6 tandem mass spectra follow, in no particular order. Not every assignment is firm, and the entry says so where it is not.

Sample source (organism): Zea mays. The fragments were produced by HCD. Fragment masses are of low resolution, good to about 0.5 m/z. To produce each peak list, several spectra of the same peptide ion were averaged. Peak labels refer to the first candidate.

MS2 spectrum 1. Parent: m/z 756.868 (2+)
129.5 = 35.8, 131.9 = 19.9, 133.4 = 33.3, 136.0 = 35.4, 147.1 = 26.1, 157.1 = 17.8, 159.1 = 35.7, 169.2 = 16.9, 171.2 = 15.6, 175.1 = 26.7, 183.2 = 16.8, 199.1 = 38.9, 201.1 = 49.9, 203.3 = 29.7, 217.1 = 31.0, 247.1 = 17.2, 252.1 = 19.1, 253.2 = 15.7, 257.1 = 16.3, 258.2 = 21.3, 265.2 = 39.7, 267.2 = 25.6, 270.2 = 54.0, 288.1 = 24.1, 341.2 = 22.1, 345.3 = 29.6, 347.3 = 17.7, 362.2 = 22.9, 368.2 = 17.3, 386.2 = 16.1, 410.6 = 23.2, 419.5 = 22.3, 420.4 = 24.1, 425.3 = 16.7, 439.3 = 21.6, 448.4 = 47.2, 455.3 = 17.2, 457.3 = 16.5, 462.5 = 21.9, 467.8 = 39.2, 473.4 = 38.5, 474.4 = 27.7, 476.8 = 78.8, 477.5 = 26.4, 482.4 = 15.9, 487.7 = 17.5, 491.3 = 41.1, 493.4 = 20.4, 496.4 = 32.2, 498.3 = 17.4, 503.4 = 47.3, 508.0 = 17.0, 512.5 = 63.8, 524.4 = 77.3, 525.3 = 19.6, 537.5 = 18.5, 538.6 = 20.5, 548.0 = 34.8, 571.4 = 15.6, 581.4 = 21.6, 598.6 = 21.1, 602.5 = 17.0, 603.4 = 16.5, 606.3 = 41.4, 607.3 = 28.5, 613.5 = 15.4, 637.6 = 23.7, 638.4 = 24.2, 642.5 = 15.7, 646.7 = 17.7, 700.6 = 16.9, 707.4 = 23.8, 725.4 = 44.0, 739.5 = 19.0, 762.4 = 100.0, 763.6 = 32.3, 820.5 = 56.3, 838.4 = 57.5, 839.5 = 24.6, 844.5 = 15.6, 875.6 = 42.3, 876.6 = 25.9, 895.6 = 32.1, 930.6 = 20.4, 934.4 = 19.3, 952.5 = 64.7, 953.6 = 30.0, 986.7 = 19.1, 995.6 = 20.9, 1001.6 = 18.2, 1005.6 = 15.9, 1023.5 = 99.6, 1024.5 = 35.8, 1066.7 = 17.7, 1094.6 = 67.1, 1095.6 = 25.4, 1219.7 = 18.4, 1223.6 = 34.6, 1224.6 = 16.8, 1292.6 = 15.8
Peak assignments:
203.3 → y2
875.6 → y10
267.2 → b2
368.2 → b3
425.3 → b4
524.4 → b5
581.4 → b6
638.4 → b7
725.4 → b8
838.4 → b9
895.6 → b10
448.4 → b10++
952.5 → b11
476.8 → b11++
1023.5 → b12
512.5 → b12++
1094.6 → b13
548.0 → b13++
1223.6 → b14
707.4 → b8-H2O
1005.6 → b12-H2O
1292.6 → b15-H2O
995.6 → a12
525.3 → b5 isotope
839.5 → b9 isotope
876.6 → y10 isotope
953.6 → b11 isotope
1024.5 → b12 isotope
1095.6 → b13 isotope
1224.6 → b14 isotope
Rank 1: HETGVGGSLGGAAESAI
Estimated probability: 0.99

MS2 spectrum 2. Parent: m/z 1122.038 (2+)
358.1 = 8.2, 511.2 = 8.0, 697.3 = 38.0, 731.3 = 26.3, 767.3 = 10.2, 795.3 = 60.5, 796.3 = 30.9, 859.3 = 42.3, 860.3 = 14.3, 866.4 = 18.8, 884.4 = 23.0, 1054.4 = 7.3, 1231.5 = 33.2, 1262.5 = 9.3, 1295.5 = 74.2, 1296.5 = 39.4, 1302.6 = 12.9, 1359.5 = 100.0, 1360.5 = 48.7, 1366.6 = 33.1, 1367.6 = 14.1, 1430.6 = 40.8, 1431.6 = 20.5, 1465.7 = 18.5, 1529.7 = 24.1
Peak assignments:
859.3 → y7
1262.5 → y12
1359.5 → y13
1430.6 → y14
1529.7 → y15
884.4 → b10
697.3 → b8-NH3
795.3 → b9-H2O
866.4 → b10-H2O
1366.6 → b16-H2O
796.3 → b9-H2O isotope
860.3 → y7 isotope
1360.5 → y13 isotope
1431.6 → y14 isotope
Rank 1: GTGITANVVAPGSTGTPM(+15.99)M(+15.99)YTGK
Estimated probability: 0.60
Also possible: another sequence or form (0.40)

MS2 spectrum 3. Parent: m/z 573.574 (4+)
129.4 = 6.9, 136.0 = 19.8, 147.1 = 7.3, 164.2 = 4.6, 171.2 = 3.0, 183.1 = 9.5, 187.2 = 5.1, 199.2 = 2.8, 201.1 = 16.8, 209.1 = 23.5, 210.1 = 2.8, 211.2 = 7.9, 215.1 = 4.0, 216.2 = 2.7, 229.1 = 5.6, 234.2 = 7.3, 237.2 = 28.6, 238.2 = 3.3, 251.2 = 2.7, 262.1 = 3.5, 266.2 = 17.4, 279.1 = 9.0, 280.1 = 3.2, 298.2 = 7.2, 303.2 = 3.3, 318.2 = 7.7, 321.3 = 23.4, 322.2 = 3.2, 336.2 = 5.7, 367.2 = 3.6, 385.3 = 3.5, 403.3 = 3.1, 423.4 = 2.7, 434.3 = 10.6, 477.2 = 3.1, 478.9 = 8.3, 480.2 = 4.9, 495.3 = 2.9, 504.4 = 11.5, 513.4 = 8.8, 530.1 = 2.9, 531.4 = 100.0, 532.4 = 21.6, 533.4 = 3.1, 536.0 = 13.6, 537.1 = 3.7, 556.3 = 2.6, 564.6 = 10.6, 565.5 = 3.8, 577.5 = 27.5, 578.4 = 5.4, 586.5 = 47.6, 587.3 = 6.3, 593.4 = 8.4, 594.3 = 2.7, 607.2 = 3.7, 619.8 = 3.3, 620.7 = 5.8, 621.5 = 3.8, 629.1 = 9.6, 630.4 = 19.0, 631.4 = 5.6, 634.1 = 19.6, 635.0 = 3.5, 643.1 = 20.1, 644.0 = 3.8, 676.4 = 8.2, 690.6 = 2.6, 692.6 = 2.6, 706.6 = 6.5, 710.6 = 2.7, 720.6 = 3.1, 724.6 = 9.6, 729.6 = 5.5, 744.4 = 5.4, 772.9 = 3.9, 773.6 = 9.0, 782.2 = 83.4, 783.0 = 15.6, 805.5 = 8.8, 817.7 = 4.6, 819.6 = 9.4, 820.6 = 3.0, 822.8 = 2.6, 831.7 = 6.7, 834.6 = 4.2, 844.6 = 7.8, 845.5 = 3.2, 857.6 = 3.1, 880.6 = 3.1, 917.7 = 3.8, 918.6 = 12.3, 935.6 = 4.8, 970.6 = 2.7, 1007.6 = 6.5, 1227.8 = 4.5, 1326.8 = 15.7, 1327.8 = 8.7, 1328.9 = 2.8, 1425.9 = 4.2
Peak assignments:
147.1 → y1
234.2 → y2
321.3 → y3
434.3 → y4
531.4 → y5
266.2 → y5++
630.4 → y6
729.6 → y7
844.6 → y8
1007.6 → y9
504.4 → y9++
237.2 → b2
336.2 → b3
423.4 → b4
593.4 → b6
706.6 → b7
819.6 → b8
478.9 → b9++
536.0 → b10++
586.5 → b11++
643.1 → b12++
724.6 → b13++
782.2 → b14++
303.2 → y3-H2O
513.4 → y5-H2O
577.5 → b11-H2O++
634.1 → b12-H2O++
209.1 → a2
136.0 → imm. Y
532.4 → y5 isotope
594.3 → b6 isotope
631.4 → y6 isotope
820.6 → b8 isotope
845.5 → y8 isotope
Rank 1: HVVSGILLHNTIYDVVPLSSK
Estimated probability: 0.99

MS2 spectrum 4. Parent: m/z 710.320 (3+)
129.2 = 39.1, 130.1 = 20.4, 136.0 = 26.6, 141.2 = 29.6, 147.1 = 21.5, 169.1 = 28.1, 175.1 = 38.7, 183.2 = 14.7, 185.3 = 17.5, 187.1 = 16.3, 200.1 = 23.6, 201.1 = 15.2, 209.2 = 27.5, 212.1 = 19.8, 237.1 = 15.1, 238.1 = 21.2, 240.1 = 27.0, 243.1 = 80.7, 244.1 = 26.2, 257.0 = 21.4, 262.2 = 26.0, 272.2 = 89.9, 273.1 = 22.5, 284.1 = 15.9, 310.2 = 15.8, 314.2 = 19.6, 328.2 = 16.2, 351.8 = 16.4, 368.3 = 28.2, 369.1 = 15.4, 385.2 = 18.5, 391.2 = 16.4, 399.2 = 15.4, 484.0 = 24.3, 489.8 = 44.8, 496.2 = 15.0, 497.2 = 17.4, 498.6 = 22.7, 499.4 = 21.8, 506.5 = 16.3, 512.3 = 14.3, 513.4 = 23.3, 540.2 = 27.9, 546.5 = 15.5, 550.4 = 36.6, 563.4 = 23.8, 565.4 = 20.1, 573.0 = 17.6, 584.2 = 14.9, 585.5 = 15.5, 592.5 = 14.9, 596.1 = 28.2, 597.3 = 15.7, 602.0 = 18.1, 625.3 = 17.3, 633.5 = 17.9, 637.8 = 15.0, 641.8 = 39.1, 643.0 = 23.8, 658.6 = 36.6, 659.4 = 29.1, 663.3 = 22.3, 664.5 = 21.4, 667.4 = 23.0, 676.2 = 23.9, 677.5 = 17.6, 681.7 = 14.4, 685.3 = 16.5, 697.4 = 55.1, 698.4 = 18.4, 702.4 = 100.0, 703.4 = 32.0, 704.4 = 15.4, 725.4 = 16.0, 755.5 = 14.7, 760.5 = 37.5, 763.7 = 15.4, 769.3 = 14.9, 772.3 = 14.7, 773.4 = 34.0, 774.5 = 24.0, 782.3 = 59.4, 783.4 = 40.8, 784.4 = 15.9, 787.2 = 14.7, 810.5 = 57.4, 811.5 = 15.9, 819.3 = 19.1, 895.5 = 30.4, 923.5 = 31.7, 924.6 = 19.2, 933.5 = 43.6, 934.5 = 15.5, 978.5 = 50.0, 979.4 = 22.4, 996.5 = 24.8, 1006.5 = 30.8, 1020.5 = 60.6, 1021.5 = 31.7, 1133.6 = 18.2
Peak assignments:
175.1 → y1
262.2 → y2
391.2 → y3
702.4 → y6
351.8 → y6++
773.4 → y7
933.5 → y8
1020.5 → y9
1133.6 → y10
237.1 → b2
667.4 → b6
782.3 → b7
895.5 → b8
685.3 → y6-NH3
489.8 → b9-H2O++
209.2 → a2
996.5 → b9 or y18++
703.4 → y6 isotope
1021.5 → y9 isotope
Rank 1: HVEDDADITISC(+57.02)APVDESR
Estimated probability: 0.99

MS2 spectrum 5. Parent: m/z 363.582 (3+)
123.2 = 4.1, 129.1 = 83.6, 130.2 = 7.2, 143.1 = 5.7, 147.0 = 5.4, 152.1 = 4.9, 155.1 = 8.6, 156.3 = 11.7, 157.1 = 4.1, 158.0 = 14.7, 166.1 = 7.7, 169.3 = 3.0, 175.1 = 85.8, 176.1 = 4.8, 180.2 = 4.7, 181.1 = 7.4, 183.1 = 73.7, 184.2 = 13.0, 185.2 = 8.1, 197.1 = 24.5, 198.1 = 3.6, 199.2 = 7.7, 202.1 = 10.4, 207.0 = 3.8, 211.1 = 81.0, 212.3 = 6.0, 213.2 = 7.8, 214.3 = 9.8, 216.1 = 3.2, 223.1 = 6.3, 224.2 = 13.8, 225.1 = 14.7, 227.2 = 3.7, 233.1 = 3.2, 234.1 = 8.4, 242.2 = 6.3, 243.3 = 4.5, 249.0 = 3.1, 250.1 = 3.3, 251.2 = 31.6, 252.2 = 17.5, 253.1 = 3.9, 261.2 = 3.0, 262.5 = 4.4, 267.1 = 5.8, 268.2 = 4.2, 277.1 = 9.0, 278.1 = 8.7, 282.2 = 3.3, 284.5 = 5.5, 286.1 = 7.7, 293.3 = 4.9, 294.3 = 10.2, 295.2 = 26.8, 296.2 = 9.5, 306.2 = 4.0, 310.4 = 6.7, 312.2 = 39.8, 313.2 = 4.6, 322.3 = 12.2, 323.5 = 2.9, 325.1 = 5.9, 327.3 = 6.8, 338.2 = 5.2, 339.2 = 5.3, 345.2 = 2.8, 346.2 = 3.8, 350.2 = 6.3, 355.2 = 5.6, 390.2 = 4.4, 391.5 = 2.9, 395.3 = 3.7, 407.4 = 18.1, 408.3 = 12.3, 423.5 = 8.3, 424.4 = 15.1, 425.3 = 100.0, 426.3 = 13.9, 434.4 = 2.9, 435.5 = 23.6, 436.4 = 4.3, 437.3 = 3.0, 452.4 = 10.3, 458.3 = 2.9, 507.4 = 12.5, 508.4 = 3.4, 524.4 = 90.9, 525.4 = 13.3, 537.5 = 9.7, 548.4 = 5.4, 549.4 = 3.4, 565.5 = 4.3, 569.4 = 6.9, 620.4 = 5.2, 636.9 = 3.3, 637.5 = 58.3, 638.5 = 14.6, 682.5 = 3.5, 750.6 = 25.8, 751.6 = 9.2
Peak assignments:
175.1 → y1
312.2 → y2
425.3 → y3
524.4 → y4
637.5 → y5
750.6 → y6
251.2 → y6+++
424.4 → y7++
242.2 → b2
339.2 → b3
452.4 → b4
565.5 → b5
295.2 → y2-NH3
224.2 → b2-H2O
322.3 → b3-NH3
214.3 → a2
426.3 → y3 isotope
525.4 → y4 isotope
638.5 → y5 isotope
751.6 → y6 isotope
Rank 1: KLPLIVLHR
Estimated probability: 0.99

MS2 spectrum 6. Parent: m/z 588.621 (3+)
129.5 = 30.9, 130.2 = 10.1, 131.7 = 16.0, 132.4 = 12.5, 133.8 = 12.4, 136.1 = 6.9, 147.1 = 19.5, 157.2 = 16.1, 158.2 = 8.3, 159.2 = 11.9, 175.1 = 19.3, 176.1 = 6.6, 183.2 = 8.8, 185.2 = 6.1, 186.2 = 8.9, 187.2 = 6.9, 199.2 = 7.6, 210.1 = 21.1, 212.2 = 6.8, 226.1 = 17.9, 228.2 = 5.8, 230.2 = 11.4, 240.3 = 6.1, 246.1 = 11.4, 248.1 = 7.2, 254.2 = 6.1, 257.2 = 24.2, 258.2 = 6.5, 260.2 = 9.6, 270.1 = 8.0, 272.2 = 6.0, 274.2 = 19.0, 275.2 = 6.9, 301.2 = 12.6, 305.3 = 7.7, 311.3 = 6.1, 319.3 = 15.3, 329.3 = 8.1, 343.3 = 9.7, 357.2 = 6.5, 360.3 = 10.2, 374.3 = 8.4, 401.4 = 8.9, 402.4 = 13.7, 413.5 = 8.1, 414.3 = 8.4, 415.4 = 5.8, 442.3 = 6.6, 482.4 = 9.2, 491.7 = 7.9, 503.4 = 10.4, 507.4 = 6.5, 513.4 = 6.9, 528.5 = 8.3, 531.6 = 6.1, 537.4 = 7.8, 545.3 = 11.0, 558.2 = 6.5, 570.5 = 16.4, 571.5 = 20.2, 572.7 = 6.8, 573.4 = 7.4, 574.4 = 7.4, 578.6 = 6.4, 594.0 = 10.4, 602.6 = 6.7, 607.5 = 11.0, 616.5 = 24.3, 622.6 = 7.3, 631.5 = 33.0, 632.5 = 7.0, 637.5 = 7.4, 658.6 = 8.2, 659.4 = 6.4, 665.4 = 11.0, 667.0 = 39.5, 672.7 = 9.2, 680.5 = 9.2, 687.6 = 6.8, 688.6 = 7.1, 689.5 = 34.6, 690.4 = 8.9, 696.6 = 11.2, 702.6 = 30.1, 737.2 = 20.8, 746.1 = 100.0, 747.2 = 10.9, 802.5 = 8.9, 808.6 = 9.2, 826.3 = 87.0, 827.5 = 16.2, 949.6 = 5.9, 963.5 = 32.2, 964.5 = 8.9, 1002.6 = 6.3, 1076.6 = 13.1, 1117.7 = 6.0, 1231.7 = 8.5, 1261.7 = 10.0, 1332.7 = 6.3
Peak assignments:
147.1 → y1
260.2 → y2
374.3 → y3
503.4 → y4
689.5 → y6
963.5 → y8
482.4 → y8++
1076.6 → y9
402.4 → y10+++
1332.7 → y12
667.0 → y12++
702.6 → y13++
746.1 → y14++
274.2 → b2
401.4 → b8++
357.2 → y3-NH3
594.0 → y10-H2O++
343.3 → b3-H2O
414.3 → b4-H2O
246.1 → a2
631.5 → y11++ or b12++
826.3 → y7 or y15++
1261.7 → y11 or b12
690.4 → y6 isotope
964.5 → y8 isotope
Rank 1: IC(+57.02)SAAGQLHHGEENLK
Estimated probability: 0.99